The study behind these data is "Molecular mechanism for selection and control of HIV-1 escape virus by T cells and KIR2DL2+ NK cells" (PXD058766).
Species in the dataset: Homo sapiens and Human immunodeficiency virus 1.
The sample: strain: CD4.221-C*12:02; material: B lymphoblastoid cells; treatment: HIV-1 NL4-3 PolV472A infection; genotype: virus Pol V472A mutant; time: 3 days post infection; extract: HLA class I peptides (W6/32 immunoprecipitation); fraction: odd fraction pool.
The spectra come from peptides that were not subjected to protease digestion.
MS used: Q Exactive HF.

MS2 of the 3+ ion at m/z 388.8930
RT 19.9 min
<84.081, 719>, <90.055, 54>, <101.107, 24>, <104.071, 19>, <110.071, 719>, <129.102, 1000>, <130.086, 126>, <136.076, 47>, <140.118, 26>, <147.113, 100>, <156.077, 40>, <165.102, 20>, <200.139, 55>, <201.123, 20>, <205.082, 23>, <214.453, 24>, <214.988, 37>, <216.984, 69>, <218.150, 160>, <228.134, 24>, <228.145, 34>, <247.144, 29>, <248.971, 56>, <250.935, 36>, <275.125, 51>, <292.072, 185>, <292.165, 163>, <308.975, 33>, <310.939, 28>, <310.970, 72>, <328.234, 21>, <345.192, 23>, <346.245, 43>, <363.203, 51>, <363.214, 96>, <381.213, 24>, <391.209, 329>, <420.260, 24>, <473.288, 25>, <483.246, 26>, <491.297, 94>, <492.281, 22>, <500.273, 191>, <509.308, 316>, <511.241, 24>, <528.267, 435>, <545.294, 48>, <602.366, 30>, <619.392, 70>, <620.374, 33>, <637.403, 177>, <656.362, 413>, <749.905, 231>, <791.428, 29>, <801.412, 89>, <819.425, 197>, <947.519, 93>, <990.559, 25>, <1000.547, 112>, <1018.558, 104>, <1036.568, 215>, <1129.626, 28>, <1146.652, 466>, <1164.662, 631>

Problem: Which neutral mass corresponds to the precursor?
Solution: Evaluating 3 × (m/z − 1.00728) gives 1163.657 Da.

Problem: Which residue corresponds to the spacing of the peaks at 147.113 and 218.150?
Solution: The difference is 71.037, which corresponds to alanine (A), residue mass 71.037.

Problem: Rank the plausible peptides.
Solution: RAYHKYKAK (99%)

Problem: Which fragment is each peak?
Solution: 84.081: K-17 immonium; 101.107: K immonium; 110.071: H immonium; 129.102: y1-18; 130.086: y1-17; 136.076: Y immonium; 147.113: y1; 200.139: y2-18; 201.123: y2-17; 218.150: y2; 228.145: b2; 292.165: internal-KY; 328.234: y3-18; 346.245: y3; 363.203: internal-YKA; 363.214: a3; 391.209: b3; 420.260: internal-KYK; 491.297: y4-18; 492.281: y4-17; 500.273: a4; 509.308: y4; 511.241: b4-17; 528.267: b4; 620.374: y5-17; 637.403: y5; 656.362: b5; 791.428: a6; 801.412: b6-18; 819.425: b6; 947.519: b7; 990.559: a8; 1000.547: b8-18; 1018.558: b8; 1164.662: parent

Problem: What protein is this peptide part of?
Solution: Large ribosomal subunit protein uL2 (RPL8, P62917, Homo sapiens), residues 184 to 192.

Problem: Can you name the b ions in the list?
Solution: b2, b3, b4, b5, b6, b7 and b8.

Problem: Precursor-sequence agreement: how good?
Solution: The deviation from the calculated m/z of 388.8927 is +0.7 ppm.

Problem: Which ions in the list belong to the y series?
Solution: y1, y2, y3, y4 and y5.